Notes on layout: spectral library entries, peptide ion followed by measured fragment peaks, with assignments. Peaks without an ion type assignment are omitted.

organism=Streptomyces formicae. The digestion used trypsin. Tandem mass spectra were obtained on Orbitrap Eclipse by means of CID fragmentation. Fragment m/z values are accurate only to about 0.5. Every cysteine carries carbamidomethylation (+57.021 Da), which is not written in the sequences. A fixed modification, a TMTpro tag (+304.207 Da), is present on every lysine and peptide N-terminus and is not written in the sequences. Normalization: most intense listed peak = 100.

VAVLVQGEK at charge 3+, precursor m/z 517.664
#1 peak 344.19 I=11 (b4^2+)
#2 peak 374.19 I=10 (y4-H2O^2+)
#3 peak 383.21 I=32 (y4^2+)
#4 peak 393.75 I=100 (b5^2+)
#5 peak 404.22 I=14 (b1)
#6 peak 432.76 I=15 (y5^2+)
#7 peak 451.32 I=51 (y1)
#8 peak 452.24 I=8 (y1 13C)
#9 peak 457.79 I=26 (b6^2+)
#10 peak 475.32 I=9 (b2)
#11 peak 486.33 I=45 (b7^2+)
#12 peak 489.22 I=8 (y6^2+)
#13 peak 550.70 I=29 (b8^2+)
#14 peak 574.44 I=8 (b3)
#15 peak 575.43 I=3 (b3 13C)
#16 peak 580.39 I=26 (y2)
#17 peak 581.41 I=5 (y2 13C)
#18 peak 637.43 I=71 (y3)
#19 peak 638.37 I=11 (y3 13C)
#20 peak 687.55 I=49 (b4)
#21 peak 688.43 I=11 (b4 13C)
#22 peak 765.45 I=9 (y4)
#23 peak 786.54 I=37 (b5)
#24 peak 787.53 I=9 (b5 13C)
Match probability: 0.99

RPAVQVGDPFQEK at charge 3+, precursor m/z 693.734
#1 peak 451.32 I=14 (y1)
#2 peak 452.35 I=3 (y1 13C)
#3 peak 530.34 I=3 (a2)
#4 peak 564.81 I=100 (b8^2+)
#5 peak 580.30 I=10 (y2)
#6 peak 676.25 I=8 (y9^2+)
#7 peak 708.28 I=6 (y3)
#8 peak 709.35 I=3 (y3 13C)
#9 peak 815.38 I=8 (b12^2+)
#10 peak 952.52 I=58 (y5)
#11 peak 1067.53 I=3 (y6)
#12 peak 1127.66 I=7 (b8)
Match probability: 0.95

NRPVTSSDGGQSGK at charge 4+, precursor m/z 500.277
#1 peak 298.17 I=61 (y3^2+)
#2 peak 451.35 I=55 (y1)
#3 peak 508.33 I=93 (y2)
#4 peak 509.35 I=16 (y2 13C)
#5 peak 595.35 I=43 (y3)
#6 peak 609.81 I=32 (b9^2+)
#7 peak 638.28 I=31 (b10^2+)
#8 peak 702.27 I=100 (b11^2+)
Match probability: 0.99